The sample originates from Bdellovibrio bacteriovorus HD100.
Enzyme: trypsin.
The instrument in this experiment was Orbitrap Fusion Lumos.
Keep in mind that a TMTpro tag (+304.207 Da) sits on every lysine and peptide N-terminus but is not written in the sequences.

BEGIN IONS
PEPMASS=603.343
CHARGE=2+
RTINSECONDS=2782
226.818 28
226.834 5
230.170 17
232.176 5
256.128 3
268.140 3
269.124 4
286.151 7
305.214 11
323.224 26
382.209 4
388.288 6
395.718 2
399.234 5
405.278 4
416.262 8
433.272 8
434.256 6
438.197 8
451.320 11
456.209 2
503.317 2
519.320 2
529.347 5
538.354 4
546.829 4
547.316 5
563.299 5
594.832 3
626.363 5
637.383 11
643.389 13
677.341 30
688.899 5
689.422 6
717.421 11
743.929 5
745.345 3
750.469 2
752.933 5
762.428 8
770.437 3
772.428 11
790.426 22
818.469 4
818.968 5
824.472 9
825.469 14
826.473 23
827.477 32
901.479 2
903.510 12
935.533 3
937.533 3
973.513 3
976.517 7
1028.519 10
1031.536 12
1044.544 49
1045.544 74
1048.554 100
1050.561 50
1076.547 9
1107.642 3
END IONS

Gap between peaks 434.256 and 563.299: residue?
Difference 129.043, in line with glutamate (E) (residue mass 129.043).

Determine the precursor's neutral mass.
Multiplying (m/z − 1.00728) by 2 gives a neutral mass of 1204.671 Da.

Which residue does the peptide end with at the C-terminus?
Arginine (R)

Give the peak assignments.
y3 (416.262), y4 (529.347), y5 (643.389), y6 (772.428), b1 (434.256), b2 (563.299), b3 (677.341), b4 (790.426), b5 (903.510), y2-NH3 (286.151), y3-NH3 (399.234), y5-NH3 (626.363), a4 (762.428), precursor-NH3(2+) (594.832), whole tag (305.214)

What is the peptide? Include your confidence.
EENILQR, confident, 99%

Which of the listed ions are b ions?
b1, b2, b3, b4 and b5.

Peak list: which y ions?
y3, y4, y5 and y6.

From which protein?
Uncharacterized protein (Bd0794, Q6MPQ3), residues 63 to 69.

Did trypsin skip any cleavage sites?
The peptide contains none.